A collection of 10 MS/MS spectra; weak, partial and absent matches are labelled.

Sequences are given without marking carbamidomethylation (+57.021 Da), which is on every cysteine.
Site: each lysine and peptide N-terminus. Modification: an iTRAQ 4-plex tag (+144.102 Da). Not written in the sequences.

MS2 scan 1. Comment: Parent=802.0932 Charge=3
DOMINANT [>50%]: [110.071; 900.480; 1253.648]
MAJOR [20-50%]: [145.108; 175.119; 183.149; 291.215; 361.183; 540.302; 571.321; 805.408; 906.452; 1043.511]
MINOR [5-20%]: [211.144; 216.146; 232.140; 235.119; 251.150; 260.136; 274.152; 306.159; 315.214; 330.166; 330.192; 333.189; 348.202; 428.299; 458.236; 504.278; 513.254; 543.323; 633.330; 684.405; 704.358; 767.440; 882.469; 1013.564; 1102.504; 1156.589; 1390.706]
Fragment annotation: nothing assigned
Putative peptide: unassigned

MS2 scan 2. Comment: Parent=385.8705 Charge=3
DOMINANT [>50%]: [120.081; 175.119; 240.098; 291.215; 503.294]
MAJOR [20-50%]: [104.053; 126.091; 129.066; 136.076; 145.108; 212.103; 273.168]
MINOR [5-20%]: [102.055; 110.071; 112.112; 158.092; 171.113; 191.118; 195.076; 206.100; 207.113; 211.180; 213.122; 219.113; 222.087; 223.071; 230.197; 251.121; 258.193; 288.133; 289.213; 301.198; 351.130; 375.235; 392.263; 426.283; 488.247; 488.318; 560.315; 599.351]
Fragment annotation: nothing assigned
Putative peptide: unknown

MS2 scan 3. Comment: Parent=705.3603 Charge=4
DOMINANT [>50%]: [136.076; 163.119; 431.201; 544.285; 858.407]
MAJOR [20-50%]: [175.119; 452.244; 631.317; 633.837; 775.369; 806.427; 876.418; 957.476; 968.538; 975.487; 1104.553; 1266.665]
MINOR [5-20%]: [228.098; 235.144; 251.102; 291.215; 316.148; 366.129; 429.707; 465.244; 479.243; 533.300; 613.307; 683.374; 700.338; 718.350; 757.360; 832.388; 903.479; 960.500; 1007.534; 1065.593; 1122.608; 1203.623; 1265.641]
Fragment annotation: nothing assigned
Putative peptide: not identified

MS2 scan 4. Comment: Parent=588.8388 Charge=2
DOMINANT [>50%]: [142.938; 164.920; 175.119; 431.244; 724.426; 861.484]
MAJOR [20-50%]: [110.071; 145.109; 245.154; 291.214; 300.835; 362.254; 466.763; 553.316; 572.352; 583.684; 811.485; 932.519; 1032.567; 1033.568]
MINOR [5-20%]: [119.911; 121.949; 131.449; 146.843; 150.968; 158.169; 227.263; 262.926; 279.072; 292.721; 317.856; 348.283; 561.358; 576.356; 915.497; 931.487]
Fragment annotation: nothing assigned
Putative peptide: no peptide assigned

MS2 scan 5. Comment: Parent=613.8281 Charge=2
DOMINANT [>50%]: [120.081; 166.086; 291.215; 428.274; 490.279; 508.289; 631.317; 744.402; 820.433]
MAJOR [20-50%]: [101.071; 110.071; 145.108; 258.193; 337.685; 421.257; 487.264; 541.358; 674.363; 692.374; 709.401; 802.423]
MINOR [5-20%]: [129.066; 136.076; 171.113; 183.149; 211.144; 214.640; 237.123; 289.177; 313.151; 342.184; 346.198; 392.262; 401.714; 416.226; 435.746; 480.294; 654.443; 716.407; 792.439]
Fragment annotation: nothing assigned
Putative peptide: not identified

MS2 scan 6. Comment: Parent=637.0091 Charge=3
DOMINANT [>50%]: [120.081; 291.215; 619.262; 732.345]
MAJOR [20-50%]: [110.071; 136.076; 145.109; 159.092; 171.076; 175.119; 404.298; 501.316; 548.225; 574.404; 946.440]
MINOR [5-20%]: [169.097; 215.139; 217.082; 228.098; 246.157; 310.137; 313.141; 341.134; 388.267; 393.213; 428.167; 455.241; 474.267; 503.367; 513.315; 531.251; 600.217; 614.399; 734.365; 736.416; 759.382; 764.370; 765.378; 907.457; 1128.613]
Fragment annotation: nothing assigned
Putative peptide: no reliable match

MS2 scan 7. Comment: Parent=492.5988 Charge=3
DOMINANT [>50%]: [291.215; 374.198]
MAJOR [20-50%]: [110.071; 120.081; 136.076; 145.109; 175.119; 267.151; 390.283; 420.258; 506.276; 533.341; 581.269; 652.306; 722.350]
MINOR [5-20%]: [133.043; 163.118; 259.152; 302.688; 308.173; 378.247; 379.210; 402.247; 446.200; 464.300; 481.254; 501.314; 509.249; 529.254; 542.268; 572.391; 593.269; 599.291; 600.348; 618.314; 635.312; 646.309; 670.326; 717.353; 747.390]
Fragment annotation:
133.043,Imm-C(cam)
145.109,cleaved tag
259.152,b1
291.215,y1
374.198,y9^3+
402.247,y2-H2O
420.258,y2
533.341,y3
542.268,b4
599.291,b5
670.326,b6
Putative peptide: NPADGACLLEK (very likely)
Mass error: +3.5 ppm; Order not shown by the fragments: A3-D4, C7-L8

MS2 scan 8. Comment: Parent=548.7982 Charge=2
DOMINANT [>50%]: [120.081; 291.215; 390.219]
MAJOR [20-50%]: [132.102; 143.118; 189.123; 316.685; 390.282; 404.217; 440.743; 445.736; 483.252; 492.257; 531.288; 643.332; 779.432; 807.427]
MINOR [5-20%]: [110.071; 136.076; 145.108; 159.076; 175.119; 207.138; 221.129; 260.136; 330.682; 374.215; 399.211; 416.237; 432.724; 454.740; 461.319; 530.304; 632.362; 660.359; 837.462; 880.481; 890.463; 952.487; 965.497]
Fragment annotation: nothing assigned
Putative peptide: no peptide assigned

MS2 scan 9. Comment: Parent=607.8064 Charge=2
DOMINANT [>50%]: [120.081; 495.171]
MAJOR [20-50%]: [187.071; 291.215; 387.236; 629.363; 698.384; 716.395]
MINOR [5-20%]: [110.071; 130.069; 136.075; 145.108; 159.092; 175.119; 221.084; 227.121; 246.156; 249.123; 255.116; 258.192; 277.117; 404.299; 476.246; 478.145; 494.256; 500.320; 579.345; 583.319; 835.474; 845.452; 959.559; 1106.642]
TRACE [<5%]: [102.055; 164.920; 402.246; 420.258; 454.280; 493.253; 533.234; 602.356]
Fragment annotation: nothing assigned
Putative peptide: not identified

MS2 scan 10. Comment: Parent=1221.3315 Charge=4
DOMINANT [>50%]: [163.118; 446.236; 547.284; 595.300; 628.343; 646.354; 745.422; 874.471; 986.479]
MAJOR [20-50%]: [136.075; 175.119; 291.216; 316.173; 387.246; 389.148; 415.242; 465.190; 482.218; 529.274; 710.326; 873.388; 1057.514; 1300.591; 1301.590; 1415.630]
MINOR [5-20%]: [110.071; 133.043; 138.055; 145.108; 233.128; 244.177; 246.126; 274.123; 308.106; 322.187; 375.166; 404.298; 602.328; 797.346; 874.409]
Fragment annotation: nothing assigned
Putative peptide: none found

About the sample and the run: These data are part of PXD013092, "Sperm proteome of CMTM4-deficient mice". Species: Mus musculus. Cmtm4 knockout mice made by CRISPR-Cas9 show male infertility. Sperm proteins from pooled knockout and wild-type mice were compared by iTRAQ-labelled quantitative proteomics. Sample details: material: sperm; itraq mix: Cmtm4 knockout and wild type. Proteolysis was carried out with trypsin. Data were collected on Q Exactive.